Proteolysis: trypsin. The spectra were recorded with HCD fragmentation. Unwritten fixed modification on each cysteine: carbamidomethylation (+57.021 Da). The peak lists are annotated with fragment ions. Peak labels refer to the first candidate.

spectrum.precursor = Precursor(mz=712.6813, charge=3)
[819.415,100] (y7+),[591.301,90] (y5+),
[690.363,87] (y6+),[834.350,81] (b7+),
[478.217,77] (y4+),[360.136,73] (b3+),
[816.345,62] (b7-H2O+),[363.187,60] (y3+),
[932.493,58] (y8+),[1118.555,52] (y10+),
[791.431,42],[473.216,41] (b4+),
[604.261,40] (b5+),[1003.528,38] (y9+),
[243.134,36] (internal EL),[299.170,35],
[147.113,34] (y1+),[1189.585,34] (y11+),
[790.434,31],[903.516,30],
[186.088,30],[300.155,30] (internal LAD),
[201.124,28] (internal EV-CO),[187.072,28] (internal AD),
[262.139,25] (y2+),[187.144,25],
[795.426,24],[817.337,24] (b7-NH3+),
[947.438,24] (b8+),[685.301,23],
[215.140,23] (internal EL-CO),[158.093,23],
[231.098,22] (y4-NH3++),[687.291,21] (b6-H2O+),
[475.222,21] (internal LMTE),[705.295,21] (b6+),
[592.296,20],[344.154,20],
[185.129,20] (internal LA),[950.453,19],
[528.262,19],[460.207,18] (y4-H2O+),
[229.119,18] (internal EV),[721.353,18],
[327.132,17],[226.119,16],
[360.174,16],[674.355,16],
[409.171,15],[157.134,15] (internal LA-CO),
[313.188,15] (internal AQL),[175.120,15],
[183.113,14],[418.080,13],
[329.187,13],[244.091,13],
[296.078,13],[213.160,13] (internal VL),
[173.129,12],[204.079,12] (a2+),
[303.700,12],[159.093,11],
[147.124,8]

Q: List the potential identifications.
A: {"CAQLMTELADALEVLDTDK": 0.99}

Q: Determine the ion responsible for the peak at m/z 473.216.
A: Peak m/z 473.216 -> b4+: the first 4 residues (CAQL), charge 1+.